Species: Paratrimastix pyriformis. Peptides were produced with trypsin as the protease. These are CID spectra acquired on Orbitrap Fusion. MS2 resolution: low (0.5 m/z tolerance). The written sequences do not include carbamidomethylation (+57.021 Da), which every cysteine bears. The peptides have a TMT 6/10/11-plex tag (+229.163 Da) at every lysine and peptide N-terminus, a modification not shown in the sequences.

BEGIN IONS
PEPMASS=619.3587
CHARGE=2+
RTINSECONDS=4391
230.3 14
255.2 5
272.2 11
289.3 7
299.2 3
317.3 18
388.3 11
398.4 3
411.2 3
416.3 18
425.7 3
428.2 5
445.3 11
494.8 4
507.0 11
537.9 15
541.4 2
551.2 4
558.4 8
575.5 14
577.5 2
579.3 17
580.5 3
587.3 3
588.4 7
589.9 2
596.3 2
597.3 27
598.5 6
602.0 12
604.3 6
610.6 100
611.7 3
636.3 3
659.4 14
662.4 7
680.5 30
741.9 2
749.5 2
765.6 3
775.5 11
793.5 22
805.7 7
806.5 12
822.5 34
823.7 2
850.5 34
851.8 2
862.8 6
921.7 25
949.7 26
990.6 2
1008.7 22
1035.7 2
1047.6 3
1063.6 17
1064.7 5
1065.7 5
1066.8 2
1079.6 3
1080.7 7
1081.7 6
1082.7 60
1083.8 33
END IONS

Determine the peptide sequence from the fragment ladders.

Neutral mass 1236.703 Da (precursor m/z 619.3587, 2+).

y ladder, read from the C-terminal end, beginning with water plus a proton (19.018):
y? 445.3: +426.3 = an unresolved gap
y? 558.4: +113.1 = L/I
y? 659.4: +101.0 = T
y? 822.5: +163.1 = Y
y? 921.7: +99.2 = V
Last y ion to MH+: 316.0 = S with the terminal +229.16

With a proton (1.007) as the starting point, the b ladder from the N-terminus reads:
b1 317.3: +316.3 = S with the terminal +229.16
b2 416.3: +99.0 = V
b3 579.3: +163.0 = Y
b4 680.5: +101.2 = T
b5 793.5: +113.0 = L/I
b6 850.5: +57.0 = G
b7 949.7: +99.2 = V
b8 1063.6: +113.9 = N
The last b ion falls 156.1 short of MH+ minus water, which corresponds to R

For the matched peptide, SVYTIGVNR, the calculated mass is 1236.703 Da. Note that the steps do not separate L from I.

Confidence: confident, 99%
Fragment ions:
445.3,y(4)
558.4,y(5) +I
659.4,y(6) +T
822.5,y(7) +Y
921.7,y(8) +V
317.3,b(1) +S
416.3,b(2) +V
579.3,b(3) +Y
680.5,b(4) +T
793.5,b(5) +I
850.5,b(6) +G
949.7,b(7) +V
1063.6,b(8) +N
272.2,y(2)-NH3
428.2,y(4)-NH3
541.4,y(5)-NH3
398.4,b(2)-H2O
662.4,b(4)-H2O
775.5,b(5)-H2O
765.6,a(5)
388.3,y(3) or a(2)
610.6,prec-H2O++
1064.7,b(8) isotope